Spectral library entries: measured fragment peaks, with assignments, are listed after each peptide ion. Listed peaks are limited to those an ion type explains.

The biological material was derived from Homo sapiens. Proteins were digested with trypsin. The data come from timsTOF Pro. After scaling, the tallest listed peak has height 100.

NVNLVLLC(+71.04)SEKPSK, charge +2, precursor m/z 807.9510
227.178; 5 LL internal / 228.134; 5 NL internal / 327.202; 20 VNL internal
328.164; 55 b3 / 331.201; 30 y3 / 355.199; 10 EKP internal
424.220; 5 b4-NH3 / 441.246; 55 b4 / 441.286; 6 y4-H2O
459.294; 10 y4 / 504.213; 14 LC(+71.04)SE internal / 523.289; 11 b5-NH3
540.316; 41 b5 / 588.346; 5 y5 / 636.369; 10 b6-NH3
644.374; 5 y11^2 / 653.398; 24 b6 / 675.366; 19 y6
701.398; 12 y12^2 / 701.895; 18 y12^2+i / 749.460; 5 b7-NH3
766.481; 13 b7 / 799.437; 12 precursor-NH3^2 / 849.416; 51 y7
940.535; 5 b8 / 962.500; 75 y8 / 1075.582; 100 y9
1174.648; 33 y10 / 1287.738; 10 y11 / 1401.782; 19 y12
Assignment confidence: almost certain